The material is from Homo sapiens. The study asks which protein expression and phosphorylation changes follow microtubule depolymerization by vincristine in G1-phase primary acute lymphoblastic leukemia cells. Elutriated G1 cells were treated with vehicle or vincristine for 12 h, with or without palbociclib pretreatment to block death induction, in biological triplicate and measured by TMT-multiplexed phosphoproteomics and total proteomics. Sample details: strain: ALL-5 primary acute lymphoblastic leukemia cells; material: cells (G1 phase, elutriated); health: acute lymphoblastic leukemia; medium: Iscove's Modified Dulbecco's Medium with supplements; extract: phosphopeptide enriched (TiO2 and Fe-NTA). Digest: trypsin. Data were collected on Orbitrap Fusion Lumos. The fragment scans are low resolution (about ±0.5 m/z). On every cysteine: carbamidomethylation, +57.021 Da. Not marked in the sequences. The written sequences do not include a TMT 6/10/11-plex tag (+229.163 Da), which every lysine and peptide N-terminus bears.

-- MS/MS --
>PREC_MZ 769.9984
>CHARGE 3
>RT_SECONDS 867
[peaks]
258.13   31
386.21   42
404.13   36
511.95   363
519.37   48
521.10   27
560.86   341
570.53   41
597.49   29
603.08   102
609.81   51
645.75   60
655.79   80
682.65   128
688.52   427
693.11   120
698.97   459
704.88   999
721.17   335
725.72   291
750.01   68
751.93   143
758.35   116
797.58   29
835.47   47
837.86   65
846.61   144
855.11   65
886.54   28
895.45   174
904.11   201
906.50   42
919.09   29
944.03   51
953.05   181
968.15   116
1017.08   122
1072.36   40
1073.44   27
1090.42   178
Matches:
1) S[Phospho]QIRS[Phospho]RTPSASNDDQQE 0.35
2) S[Phospho]QIRSRT[Phospho]PSASNDDQQE 0.25
3) SQIRS[Phospho]RT[Phospho]PSASNDDQQE 0.20
4) anything else 0.20
From protein: Small glutamine-rich tetratricopeptide repeat-containing protein alpha (SGTA, O43765) | Location: 297-313 | Species: Homo sapiens
Ion assignments for the first candidate: y2-H2O 258.13, y3-H2O 386.21, y3 404.13, y4 519.37, b7-H3PO4++ 560.86, b14-H3PO4+++ 603.08, b15-H3PO4+++ 645.75, b10-H3PO4++ or b16-H3PO4+++ 688.52, b9-H2O++ 693.11, b16+++ 721.17, y7 835.47, b12++ 837.86, b13-H3PO4++ 846.61, b13-H2O++ 886.54, b13++ 895.45, b14-H3PO4++ 904.11, y8 906.50, b14-H2O++ 944.03, b14++ 953.05, b15-H3PO4++ 968.15, b15++ 1017.08, y10 1090.42